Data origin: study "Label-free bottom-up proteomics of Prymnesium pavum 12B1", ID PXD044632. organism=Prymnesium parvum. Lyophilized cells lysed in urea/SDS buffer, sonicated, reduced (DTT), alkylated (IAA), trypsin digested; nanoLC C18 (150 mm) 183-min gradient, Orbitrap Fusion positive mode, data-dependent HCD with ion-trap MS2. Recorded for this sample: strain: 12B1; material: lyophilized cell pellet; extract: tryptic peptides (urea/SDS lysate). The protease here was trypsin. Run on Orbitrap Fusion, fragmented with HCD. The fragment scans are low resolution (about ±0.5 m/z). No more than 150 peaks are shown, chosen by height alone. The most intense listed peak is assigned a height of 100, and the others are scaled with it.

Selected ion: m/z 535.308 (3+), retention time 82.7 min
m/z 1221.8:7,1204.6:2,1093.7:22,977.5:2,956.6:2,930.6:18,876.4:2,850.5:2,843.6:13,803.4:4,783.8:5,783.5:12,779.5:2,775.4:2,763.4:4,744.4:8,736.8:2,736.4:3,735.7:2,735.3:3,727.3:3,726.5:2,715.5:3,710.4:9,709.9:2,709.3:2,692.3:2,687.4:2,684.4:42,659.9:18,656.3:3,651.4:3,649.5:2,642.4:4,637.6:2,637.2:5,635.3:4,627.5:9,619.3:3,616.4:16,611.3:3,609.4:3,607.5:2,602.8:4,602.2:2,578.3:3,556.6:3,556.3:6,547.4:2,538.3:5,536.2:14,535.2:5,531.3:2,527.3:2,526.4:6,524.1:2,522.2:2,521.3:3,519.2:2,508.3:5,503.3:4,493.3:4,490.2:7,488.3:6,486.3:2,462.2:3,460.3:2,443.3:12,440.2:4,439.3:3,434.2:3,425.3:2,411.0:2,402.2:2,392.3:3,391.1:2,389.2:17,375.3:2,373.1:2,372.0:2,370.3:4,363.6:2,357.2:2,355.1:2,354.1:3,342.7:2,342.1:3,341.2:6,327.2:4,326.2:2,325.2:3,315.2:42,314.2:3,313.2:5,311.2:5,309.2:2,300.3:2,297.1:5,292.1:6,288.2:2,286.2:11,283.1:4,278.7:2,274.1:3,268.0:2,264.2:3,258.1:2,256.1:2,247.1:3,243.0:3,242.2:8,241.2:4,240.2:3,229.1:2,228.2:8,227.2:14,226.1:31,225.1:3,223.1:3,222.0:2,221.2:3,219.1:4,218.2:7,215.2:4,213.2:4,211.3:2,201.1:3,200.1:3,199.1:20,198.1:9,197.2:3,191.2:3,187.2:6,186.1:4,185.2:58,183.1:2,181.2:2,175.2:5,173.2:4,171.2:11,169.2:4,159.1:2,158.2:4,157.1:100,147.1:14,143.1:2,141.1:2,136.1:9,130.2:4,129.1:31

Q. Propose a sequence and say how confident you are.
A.
#1 AITPQYFVGAIKPAK [firm, 99%]

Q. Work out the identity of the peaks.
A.
* 129.1 = y1-H2O
* 136.1 = immonium Y
* 147.1 = y1
* 157.1 = a2
* 185.2 = b2
* 218.2 = y2
* 286.2 = b3
* 315.2 = y3
* 392.3 = y8++
* 443.3 = y4
* 493.3 = b5-H2O
* 627.5 = y6
* 659.9 = y12++
* 684.4 = y7
* 710.4 = y13++
* 783.5 = y8
* 930.6 = y9
* 977.5 = b9
* 1093.7 = y10
* 1221.8 = y11

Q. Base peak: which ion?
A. The peak at m/z 157.1 is a2: the first 2 residues (AI), charge 1+, minus CO.

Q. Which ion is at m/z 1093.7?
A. For m/z 1093.7, the assignment is y10: the last 10 residues (YFVGAIKPAK), charge 1+.

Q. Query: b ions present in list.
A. b2, b3 and b9.

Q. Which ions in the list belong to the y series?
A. y1, y2, y3, y4, y6, y7, y8, y9, y10, y11, y12 and y13.